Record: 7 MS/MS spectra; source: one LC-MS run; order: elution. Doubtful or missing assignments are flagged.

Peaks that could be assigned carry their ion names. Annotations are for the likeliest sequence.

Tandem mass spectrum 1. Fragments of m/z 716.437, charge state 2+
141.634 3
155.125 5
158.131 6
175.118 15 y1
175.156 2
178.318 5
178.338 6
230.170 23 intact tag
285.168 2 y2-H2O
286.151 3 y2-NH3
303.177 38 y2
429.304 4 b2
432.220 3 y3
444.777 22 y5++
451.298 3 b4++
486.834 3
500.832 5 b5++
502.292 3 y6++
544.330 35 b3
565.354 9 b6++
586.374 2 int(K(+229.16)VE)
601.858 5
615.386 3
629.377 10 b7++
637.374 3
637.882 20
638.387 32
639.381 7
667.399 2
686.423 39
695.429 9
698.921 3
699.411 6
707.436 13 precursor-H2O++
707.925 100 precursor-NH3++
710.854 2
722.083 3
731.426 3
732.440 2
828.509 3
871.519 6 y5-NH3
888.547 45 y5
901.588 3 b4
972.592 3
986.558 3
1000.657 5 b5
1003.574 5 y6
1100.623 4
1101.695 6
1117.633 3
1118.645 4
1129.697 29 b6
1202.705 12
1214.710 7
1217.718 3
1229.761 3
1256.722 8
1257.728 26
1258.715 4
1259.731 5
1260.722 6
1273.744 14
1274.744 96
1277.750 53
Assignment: K(+229.16)ADK(+229.16)VEQR
Posterior probability: 40%
Runners-up: (+229.16)-KADK(+229.16)VEQR 20%; anything else 40%
The doubt is over which residue is modified.

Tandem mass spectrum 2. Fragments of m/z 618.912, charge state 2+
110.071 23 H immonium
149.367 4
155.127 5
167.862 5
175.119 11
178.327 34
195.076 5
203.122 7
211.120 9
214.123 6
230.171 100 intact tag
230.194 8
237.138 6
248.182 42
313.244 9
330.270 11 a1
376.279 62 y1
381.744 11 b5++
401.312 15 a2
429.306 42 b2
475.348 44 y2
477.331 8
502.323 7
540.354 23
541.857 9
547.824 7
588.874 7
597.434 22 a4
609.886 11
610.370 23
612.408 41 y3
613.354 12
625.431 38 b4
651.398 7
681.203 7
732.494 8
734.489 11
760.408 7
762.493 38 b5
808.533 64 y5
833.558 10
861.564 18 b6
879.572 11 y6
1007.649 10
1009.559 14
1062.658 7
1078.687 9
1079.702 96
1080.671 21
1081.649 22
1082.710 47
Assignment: K(+229.16)APVHVK(+229.16)
Posterior probability: 55%
Runners-up: (+229.16)-KAPVHVK(+229.16) 10%; anything else 35%
The doubt is over which residue is modified.

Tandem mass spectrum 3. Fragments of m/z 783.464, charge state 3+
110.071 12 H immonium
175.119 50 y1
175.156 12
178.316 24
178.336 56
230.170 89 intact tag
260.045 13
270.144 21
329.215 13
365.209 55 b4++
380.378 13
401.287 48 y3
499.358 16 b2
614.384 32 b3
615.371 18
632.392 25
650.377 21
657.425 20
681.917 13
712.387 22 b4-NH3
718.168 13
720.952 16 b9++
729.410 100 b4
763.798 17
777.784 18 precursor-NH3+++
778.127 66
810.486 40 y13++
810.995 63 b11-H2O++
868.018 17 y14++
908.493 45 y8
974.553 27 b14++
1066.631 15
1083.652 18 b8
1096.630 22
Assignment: (+229.16)-LRDN(+0.98)GLLAK(+229.16)PTHGDIIR
Posterior probability: 90%
Elemental formula: C98[13C]8H180N28[15N]2O29; Monoisotopic mass: 2347.3742 Da; Share of listed intensity explained: 64%; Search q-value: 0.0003; Order not fixed by the main ion series: L1-R2, G5-A8, P10-D14

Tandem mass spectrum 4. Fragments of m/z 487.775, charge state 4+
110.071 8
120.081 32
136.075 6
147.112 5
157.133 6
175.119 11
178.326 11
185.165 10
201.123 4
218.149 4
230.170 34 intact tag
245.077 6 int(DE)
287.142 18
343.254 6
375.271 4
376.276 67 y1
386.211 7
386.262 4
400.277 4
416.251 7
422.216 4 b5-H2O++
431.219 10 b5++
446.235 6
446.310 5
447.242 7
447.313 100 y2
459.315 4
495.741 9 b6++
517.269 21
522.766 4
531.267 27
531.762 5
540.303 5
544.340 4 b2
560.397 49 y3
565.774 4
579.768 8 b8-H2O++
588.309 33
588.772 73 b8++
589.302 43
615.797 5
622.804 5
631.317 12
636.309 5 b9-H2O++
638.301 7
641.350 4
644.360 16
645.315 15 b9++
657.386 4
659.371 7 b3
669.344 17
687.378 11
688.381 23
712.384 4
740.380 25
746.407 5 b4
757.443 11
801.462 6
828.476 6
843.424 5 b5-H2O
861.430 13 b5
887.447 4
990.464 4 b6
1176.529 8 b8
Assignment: WK(+229.16)DSDEADLVLAK(+229.16)
Posterior probability: 99%
Elemental formula: C82[13C]8H144N18[15N]2O27; Monoisotopic mass: 1947.0719 Da; Share of listed intensity explained: 47%; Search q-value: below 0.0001; Order not fixed by the main ion series: W1-K2, A7-D8

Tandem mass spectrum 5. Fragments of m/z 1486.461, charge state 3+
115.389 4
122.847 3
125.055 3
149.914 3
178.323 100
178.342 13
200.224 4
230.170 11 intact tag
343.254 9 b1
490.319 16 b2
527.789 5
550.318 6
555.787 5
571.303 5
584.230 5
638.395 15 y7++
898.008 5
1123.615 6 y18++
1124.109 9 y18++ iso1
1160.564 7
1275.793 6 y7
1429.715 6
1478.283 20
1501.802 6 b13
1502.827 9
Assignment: (+229.16)-IFPPETSASVAATPPPSTASAPAAVNSSASADK(+229.16)PLSNMK(+229.16) with an M+2 precursor
Posterior probability: 55%
Runners-up: anything else 45%

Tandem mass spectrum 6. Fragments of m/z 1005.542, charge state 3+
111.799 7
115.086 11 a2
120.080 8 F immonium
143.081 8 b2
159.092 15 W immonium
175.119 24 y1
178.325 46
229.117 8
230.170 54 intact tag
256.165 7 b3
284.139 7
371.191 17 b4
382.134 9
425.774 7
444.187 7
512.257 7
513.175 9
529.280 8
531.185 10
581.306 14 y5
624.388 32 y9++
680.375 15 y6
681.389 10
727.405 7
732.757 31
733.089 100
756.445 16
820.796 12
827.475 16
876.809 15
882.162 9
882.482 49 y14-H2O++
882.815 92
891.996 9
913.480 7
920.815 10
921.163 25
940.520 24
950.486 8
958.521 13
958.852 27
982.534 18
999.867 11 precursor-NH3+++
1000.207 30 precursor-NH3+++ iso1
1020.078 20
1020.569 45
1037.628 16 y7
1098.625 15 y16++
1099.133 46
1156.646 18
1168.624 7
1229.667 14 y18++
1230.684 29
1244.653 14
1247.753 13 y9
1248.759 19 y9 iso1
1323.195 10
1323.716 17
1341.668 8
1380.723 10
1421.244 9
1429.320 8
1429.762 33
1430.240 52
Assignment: AAIDWFDGK(+229.16)EFSGNPIK(+229.16)VSFATR
Posterior probability: 90%
Elemental formula: C134[13C]8H214N32[15N]2O38; Monoisotopic mass: 3013.6067 Da; Share of listed intensity explained: 29%; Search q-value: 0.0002; Order not fixed by the main ion series: F6-D7, G8-N14, P15-I16, S19-T22

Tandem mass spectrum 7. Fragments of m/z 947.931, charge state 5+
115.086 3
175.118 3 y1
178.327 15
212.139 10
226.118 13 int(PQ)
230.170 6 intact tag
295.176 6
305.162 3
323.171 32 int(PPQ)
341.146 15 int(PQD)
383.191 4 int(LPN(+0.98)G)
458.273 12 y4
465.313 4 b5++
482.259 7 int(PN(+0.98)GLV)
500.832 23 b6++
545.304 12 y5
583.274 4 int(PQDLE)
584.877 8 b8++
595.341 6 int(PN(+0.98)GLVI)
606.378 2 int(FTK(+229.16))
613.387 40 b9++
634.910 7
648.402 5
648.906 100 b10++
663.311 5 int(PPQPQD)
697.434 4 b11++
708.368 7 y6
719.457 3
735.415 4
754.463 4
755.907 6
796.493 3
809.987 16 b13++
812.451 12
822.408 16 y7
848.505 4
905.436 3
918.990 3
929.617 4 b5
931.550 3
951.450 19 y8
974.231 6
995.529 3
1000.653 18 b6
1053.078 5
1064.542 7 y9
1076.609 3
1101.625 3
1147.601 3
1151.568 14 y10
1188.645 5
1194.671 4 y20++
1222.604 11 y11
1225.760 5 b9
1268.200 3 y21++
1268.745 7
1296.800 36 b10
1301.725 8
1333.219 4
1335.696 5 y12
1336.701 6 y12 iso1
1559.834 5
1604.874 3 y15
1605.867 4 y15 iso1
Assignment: (+229.16)-VK(+229.16)ATAAPAGAPPQPQDLEFTK(+229.16)LPN(+0.98)GLVIASLENYSPVSR
Posterior probability: 90%
Elemental formula: C206[13C]12H351N50[15N]3O63; Monoisotopic mass: 4734.6205 Da; Share of listed intensity explained: 77%; Order not fixed by the main ion series: V1-A5, P7-A8, P12-Q13, P14-E18, T20-N24, G25-V27, P36-S38

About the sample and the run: Biological source: Homo sapiens. Experimental condition: material: cultured cells. Protein cleavage by trypsin. Setup: Orbitrap Fusion Lumos, HCD.